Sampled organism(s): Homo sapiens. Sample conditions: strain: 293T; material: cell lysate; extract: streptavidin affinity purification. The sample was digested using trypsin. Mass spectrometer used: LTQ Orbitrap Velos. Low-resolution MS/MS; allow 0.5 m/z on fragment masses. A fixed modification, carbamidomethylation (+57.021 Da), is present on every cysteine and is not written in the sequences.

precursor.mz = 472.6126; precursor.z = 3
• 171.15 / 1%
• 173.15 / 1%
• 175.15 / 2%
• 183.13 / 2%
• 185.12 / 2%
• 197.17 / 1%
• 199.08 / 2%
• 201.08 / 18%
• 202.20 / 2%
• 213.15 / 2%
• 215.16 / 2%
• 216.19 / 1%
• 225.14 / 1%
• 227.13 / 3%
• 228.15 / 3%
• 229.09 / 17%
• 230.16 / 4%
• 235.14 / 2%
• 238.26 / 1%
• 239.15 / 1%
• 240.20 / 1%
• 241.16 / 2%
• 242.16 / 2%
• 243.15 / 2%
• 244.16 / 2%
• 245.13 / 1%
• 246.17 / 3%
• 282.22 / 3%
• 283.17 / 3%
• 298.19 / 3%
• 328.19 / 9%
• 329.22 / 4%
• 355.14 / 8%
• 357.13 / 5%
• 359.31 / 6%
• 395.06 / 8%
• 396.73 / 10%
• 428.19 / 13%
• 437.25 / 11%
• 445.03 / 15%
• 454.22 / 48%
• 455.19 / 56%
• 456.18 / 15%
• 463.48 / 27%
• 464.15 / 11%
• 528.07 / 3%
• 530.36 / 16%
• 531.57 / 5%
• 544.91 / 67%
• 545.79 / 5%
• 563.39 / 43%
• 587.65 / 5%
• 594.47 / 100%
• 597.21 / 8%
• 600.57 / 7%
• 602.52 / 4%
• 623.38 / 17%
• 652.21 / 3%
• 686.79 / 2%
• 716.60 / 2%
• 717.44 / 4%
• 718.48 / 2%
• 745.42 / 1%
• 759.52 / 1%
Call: DLVEAVAHILGIR(+10)
Posterior probability: 0.99
Mods: a heavy SILAC label on R13
Molecular formula: C57[13C]6H108N14[15N]4O18
Calculated monoisotopic mass: 1414.8172 Da
Explained intensity: 47%
Bond coverage: 7 of 12
Protein's organism: Homo sapiens
Precursor neutral mass: 1414.816 Da
Fragment annotation:
594.47	y11++
544.91	y10++
563.39	y5-H2O
201.08	a2
229.09	b2
445.03	y8++
396.73	y11+++
328.19	b3
395.06	y7++
355.14	y3
298.19	y2
185.12	y1